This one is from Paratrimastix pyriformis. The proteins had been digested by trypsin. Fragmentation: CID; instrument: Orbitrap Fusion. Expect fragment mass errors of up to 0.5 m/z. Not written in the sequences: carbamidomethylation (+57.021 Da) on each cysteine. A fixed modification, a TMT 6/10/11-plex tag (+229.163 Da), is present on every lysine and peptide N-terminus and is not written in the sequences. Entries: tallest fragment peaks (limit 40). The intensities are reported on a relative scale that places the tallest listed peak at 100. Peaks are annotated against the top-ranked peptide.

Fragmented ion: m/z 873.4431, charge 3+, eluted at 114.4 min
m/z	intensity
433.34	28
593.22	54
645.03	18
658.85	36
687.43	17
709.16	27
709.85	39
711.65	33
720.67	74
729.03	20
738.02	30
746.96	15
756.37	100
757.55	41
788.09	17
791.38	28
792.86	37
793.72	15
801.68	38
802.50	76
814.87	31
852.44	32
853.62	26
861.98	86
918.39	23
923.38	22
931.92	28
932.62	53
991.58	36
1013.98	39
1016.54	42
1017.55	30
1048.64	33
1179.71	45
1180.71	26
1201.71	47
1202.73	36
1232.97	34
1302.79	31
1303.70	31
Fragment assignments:
| m/z | ion |
|---|---|
| 433.34 | y2 |
| 756.37 | y4 |
| 1016.54 | y6 |
| 1201.71 | y8 |
| 1302.79 | y9 |
| 814.87 | y12 2+ |
| 791.38 | b5 |
| 991.58 | b7 |
| 1048.64 | b8 |
| 1179.71 | b9 |
| 658.85 | b10 2+ |
| 738.02 | b12 2+ |
| 931.92 | b15 2+ |
| 1013.98 | b16 2+ |
| 729.03 | b12-H2O 2+ |
| 720.67 | y10 2+ or y17 3+ |
| 923.38 | b15-H2O 2+ or b15-NH3 2+ |
| 757.55 | y4 M+1 |
| 1017.55 | y6 M+1 |
| 1180.71 | b9 M+1 |
| 1202.73 | y8 M+1 |
| 1303.70 | y9 M+1 |
Suggested sequence: ETFLAAEGMHTGQFIYCGK
Certainty: near certain, 99%
Other contenders: none found
Modified residues: only the fixed ones | Molecular formula: C112[13C]8H182N26[15N]2O33S2 | Precursor mass error: +0.0 ppm | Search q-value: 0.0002 | Source protein: 60S ribosomal protein L8-3 (PAPYR_2809, A0ABQ8UP62) | Location: 567-585 | Protein's organism: Paratrimastix pyriformis | Residues whose order the peaks leave open: E1-A5, A6-E7, F14-I15, G18-K19